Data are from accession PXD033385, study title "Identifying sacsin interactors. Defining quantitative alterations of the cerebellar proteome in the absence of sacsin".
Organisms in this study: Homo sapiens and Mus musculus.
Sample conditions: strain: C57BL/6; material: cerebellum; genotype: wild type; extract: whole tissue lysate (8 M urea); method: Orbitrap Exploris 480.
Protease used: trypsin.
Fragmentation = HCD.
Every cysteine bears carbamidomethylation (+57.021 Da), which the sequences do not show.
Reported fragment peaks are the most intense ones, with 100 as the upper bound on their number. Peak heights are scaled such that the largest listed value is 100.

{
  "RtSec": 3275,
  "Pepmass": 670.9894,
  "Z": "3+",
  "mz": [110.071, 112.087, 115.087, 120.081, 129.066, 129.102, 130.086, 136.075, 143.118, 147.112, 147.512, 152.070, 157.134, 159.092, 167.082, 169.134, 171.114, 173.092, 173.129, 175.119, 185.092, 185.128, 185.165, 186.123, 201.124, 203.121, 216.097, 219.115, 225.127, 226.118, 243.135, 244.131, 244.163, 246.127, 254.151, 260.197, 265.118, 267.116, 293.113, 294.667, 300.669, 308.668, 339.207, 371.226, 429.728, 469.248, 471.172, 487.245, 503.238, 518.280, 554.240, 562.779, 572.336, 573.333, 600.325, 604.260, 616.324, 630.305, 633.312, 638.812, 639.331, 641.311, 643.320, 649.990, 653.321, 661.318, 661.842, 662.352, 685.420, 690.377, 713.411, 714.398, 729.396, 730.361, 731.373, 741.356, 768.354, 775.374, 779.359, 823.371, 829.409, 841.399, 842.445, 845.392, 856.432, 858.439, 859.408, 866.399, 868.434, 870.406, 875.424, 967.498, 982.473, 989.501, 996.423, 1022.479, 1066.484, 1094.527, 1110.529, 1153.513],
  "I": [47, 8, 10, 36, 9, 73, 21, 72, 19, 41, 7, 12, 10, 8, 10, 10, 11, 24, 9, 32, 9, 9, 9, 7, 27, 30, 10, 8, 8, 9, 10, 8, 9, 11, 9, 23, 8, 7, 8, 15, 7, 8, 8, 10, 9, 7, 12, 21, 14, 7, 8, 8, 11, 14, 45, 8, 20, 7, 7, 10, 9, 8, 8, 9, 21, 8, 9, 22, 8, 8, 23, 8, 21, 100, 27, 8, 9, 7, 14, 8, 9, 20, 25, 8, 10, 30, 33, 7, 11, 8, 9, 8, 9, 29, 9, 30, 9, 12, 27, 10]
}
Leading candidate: RAM(+15.99)QIIEMYEPDEELK 60%; else RAMQIIEM(+15.99)YEPDEELK 40%
Localization is not certain.
Taxon: Mus musculus
Assignments for the first candidate:
mz,ion
730.361,y6+
129.102,y1-H2O+
136.075,immonium Y
147.112,y1+
859.408,y7+
858.439,b7+
1022.479,y8+
989.501,b8+
260.197,y2+
130.086,y1-NH3+
729.396,b6+
616.324,b5+
841.399,y7-H2O+
503.238,b4+
471.172,internal EPDE
1153.513,y9+
371.226,y3-H2O+
429.728,b7++
641.311,b10++
308.668,b5++
112.087,immonium R-NH3
518.280,y4+
633.312,y5+